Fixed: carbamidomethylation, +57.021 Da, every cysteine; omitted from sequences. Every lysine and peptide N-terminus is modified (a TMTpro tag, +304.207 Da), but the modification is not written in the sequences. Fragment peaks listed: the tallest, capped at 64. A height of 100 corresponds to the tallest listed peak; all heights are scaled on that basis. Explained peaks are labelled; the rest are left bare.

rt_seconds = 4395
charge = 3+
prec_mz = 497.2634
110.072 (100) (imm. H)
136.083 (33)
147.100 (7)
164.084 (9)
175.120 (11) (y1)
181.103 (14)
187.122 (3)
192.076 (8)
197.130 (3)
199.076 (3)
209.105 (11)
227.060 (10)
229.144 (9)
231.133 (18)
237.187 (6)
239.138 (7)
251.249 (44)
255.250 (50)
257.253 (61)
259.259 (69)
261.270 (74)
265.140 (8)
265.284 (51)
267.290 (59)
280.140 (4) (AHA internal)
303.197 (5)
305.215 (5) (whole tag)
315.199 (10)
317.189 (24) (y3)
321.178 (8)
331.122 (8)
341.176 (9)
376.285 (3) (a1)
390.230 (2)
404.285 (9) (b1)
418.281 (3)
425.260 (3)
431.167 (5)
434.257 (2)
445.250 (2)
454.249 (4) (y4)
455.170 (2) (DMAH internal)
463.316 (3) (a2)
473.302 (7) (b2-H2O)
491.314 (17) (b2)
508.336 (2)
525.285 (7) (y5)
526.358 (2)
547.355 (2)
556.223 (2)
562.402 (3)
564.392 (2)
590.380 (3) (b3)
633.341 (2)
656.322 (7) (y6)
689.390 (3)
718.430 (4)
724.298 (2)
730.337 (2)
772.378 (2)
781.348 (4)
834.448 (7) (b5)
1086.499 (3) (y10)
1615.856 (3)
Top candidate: VSVEDMAHAAR (prob. 99%)
Modifications: only the fixed ones; Molecular formula: C56[13C]7H105N17[15N]2O20S; Monoisotopic mass: 1488.7680 Da; Error: +0.3 ppm; Matched intensity: 25%; Backbone bonds with an ion: 8 of 10; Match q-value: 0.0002; Measured neutral mass: 1488.768 Da; Order not fixed by the main ion series: E4-D5

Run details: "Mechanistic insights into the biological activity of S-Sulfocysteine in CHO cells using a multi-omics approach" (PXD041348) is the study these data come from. Taxon: Cricetulus griseus. Experimental condition: run type: fraction series; strain: CHO-K1 GS; material: cells; extract: tryptic peptides, high pH reversed-phase fraction; fraction: fraction 2. Protease: trypsin. Data were collected on timsTOF Pro.